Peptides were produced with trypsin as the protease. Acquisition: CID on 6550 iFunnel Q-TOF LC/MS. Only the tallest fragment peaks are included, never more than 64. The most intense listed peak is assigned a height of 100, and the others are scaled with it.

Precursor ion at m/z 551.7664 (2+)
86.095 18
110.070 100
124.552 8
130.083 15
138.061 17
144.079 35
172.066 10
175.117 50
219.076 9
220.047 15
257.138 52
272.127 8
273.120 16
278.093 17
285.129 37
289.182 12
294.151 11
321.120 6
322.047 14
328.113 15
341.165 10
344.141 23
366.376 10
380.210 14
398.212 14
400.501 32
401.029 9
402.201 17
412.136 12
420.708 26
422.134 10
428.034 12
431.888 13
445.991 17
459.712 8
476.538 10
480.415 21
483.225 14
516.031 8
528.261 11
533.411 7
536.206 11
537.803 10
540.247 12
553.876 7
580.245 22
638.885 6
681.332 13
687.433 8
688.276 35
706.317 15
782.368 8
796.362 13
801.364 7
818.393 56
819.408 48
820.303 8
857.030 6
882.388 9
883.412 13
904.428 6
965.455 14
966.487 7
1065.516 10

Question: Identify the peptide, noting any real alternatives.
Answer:
- HFLEQGTDR (confidence 0.95)

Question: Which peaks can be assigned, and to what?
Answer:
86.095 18 immonium L/I
110.070 100 immonium H
124.552 8 ?
130.083 15 ?
138.061 17 ?
144.079 35 ?
172.066 10 ?
175.117 50 y1
219.076 9 ?
220.047 15 ?
257.138 52 a2
272.127 8 y2-H2O
273.120 16 y2-NH3
278.093 17 ?
285.129 37 b2
289.182 12 ?
294.151 11 ?
321.120 6 ?
322.047 14 ?
328.113 15 ?
341.165 10 ?
344.141 23 ?
366.376 10 ?
380.210 14 b3-H2O
398.212 14 b3
400.501 32 ?
401.029 9 ?
402.201 17 ?
412.136 12 ?
420.708 26 ?
422.134 10 ?
428.034 12 ?
431.888 13 ?
445.991 17 ?
459.712 8 ?
476.538 10 ?
480.415 21 ?
483.225 14 y8++
516.031 8 ?
528.261 11 ?
533.411 7 ?
536.206 11 ?
537.803 10 ?
540.247 12 ?
553.876 7 ?
580.245 22 ?
638.885 6 ?
681.332 13 ?
687.433 8 ?
688.276 35 y6-NH3
706.317 15 ?
782.368 8 ?
796.362 13 b7-NH3
801.364 7 y7-NH3
818.393 56 y7
819.408 48 ?
820.303 8 ?
857.030 6 ?
882.388 9 ?
883.412 13 ?
904.428 6 ?
965.455 14 y8
966.487 7 ?
1065.516 10 ?

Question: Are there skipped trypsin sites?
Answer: No.